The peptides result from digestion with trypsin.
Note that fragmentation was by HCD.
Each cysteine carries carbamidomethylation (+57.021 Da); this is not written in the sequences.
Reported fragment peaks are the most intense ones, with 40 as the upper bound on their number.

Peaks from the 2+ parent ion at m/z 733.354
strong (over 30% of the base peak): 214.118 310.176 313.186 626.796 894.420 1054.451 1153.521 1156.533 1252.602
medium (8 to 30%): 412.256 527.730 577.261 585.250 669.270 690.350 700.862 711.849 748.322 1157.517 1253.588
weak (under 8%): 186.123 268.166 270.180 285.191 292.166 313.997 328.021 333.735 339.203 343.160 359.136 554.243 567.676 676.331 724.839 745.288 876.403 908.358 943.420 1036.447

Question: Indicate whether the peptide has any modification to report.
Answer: Yes, this peptide has carbamylation on the N-terminus.

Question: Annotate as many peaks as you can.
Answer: 310.176 = y2 | 554.243 = y4 | 669.270 = y5 | 894.420 = y7 | 1054.451 = y8 | 527.730 = y8(2+) | 1153.521 = y9 | 577.261 = y9(2+) | 626.796 = y10(2+) | 676.331 = y11(2+) | 214.118 = b2 | 313.186 = b3 | 412.256 = b4 | 1156.533 = b10 | 292.166 = y2-H2O | 876.403 = y7-H2O | 1036.447 = y8-H2O | 186.123 = a2 | 285.191 = a3 | 724.839 = prec-NH3(2+) | 585.250 = internal PKDED

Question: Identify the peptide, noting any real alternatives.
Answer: [Carbamyl]-AVVVCPKDEDYK
Match probability: 99%
Also possible: none

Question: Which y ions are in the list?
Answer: y2, y4, y5, y7, y8, y9, y10 and y11.

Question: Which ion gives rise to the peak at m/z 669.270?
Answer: The peak at m/z 669.270 belongs to y5, i.e. the last 5 residues (DEDYK), charge 1+.

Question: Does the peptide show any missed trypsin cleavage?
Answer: 1, namely after K7.